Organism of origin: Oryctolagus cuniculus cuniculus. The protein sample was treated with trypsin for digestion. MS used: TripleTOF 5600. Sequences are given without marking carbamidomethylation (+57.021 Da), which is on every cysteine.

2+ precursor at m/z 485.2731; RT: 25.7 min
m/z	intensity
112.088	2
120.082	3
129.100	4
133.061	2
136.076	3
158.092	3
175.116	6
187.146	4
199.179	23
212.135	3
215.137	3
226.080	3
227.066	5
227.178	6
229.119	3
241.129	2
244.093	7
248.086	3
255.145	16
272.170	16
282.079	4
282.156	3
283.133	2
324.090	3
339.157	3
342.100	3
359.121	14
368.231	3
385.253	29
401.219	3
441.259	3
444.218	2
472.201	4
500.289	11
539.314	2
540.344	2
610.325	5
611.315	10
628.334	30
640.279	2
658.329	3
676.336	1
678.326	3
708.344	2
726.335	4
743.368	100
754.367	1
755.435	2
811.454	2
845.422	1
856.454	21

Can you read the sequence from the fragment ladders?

With m/z 485.2731 and charge 2+, the precursor has a neutral mass of 968.532 Da.

y series read C-terminus first; origin at water plus a proton (19.018):
y1 175.116: +156.098 = R
y2 272.170: +97.054 = P
y3 385.253: +113.083 = L/I
y4 500.289: +115.036 = D
y5 628.334: +128.045 = Q
y6 743.368: +115.034 = D
y7 856.454: +113.086 = L/I
MH+ minus the last y ion: 113.08 = L/I

The sequence assigned to this spectrum is LLDQDLPR, and its computed mass is 968.529 Da. The mass differences alone cannot distinguish L from I.

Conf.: 0.99
Explained peaks: 158.092 [y1-NH3], 175.116 [y1], 199.179 [a2], 227.178 [b2], 229.119 [int(LD)], 244.093 [int(DQ)], 255.145 [y2-NH3], 272.170 [y2], 359.121 [int(DQD)], 368.231 [y3-NH3], 385.253 [y3], 472.201 [int(LDQD)], 500.289 [y4], 610.325 [y5-H2O], 611.315 [y5-NH3], 628.334 [y5], 726.335 [y6-NH3], 743.368 [y6], 856.454 [y7]